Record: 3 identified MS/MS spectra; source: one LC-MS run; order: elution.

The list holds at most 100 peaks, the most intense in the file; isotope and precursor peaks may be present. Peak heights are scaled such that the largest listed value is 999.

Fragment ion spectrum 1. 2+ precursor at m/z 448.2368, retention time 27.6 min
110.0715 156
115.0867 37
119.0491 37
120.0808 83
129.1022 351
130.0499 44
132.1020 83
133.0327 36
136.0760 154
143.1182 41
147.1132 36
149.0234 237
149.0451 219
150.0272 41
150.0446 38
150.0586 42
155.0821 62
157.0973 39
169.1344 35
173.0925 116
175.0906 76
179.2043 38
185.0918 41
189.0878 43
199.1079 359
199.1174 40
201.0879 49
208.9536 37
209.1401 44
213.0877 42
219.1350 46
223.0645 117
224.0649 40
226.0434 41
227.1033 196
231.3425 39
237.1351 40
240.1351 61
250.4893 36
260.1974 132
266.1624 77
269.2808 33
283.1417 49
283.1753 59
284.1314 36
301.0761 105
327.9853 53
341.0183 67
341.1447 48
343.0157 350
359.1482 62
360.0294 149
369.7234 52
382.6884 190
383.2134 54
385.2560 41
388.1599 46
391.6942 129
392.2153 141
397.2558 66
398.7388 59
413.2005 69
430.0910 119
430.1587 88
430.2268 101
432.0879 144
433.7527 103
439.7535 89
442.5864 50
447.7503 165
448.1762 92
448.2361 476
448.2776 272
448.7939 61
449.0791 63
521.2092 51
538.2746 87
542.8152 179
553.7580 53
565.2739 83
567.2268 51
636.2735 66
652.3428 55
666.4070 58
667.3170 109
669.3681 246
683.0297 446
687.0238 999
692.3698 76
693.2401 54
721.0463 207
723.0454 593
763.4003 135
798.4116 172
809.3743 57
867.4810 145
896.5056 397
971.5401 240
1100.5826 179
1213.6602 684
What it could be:
1. PENASHKL | 99%
Theoretical neutral mass: 894.4559 Da; Matched intensity: 18%; Protein's organism: Homo sapiens; Order not fixed by the main ion series: A4-S5
Peak identities: imm. H (110.0715); y1 (132.1020); a2 (199.1079); b2 (227.1033); y2 (260.1974); b3 (341.1447); b7 2+ (382.6884); y3 (397.2558); precursor 2+ (448.2361); b6 (636.2735); y6-NH3 (652.3428); y6 (669.3681); y7 (798.4116)

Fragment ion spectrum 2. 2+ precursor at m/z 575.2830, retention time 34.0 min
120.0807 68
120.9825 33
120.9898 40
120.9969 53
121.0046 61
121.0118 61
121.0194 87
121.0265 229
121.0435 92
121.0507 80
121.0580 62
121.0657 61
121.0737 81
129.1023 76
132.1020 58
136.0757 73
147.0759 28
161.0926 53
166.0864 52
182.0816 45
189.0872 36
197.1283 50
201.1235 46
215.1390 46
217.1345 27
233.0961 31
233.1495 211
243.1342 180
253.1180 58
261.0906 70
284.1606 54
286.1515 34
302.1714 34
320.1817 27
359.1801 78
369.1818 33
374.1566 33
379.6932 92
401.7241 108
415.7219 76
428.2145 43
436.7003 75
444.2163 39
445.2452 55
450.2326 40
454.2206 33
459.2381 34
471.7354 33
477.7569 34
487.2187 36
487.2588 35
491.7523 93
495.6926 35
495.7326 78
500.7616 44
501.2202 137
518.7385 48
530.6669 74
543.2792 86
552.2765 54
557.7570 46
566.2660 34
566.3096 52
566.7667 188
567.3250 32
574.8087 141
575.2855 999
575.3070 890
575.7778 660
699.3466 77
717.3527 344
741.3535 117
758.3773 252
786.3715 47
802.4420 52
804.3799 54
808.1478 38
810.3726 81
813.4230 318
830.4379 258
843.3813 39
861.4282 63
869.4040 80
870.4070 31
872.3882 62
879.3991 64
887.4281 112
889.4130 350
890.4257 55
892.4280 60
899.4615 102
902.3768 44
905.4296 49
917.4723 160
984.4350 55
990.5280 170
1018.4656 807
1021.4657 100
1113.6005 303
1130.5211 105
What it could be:
1. KERESQMEL | 99%
Theoretical neutral mass: 1148.5496 Da; Matched intensity: 32%; Protein's organism: Homo sapiens; Order not fixed by the main ion series: R3-E4, S5-Q6
Peak identities: y1 (132.1020); y2-H2O (243.1342); b6 2+ (379.6932); b7-NH3 2+ (436.7003); b8-NH3 2+ (501.2202); b4 (543.2792); precursor-H2O 2+ (566.2660); precursor-NH3 2+ (566.7667); precursor 2+ (575.2855); b6-NH3 (741.3535); b6 (758.3773); a7 (861.4282); b7-NH3 (872.3882); b7 (889.4130); y7 (892.4280); b8 (1018.4656); y8 (1021.4657)

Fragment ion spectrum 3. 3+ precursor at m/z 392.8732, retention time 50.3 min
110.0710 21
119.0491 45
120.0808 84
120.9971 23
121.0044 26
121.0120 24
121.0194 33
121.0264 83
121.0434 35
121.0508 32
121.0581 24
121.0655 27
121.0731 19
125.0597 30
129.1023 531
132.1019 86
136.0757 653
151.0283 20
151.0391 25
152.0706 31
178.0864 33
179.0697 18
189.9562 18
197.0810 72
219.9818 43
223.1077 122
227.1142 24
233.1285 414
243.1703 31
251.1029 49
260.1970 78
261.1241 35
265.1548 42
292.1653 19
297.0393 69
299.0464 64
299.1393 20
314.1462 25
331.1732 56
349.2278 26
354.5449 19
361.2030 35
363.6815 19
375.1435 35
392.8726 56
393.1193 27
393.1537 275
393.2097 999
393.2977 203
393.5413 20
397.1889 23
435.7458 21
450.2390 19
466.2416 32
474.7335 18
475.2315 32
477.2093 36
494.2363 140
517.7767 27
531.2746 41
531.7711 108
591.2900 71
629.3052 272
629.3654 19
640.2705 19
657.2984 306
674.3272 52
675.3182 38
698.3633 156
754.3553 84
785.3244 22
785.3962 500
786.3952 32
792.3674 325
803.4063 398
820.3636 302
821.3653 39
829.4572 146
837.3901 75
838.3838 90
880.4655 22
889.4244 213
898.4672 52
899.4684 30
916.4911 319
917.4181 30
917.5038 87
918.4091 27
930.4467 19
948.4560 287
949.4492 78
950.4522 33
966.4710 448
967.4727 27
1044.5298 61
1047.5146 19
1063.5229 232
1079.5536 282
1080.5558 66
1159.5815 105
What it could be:
1. PYSSRYYKL | 99%
Theoretical neutral mass: 1175.5975 Da; Matched intensity: 27%; Protein's organism: Homo sapiens; Order not fixed by the main ion series: S4-R5
Peak identities: y1 (132.1019); imm. Y (136.0757); a2 (233.1285); y2-NH3 (243.1703); y2 (260.1970); b2 (261.1241); internal SSR (331.1732); precursor 3+ (392.8726); y7-NH3 2+ (450.2390); internal YSSR (494.2363); y8-H2O 2+ (531.2746); y8-NH3 2+ (531.7711); b5 (591.2900); b6 (754.3553); y6 (829.4572); a7 (889.4244); y7 (916.4911); b7 (917.4181); y8 (1079.5536); y8 M+1 (1080.5558)

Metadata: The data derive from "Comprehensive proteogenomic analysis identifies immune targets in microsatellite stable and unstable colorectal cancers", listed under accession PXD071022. The material is from Homo sapiens. Experimental condition: material: primary tumor tissue (large intestine); clinical group: colorectal adenocarcinoma; extract: HLA class I peptides (W6/32 immunoprecipitation). Prep note: protease digestion skipped. Recorded on Orbitrap Ascend.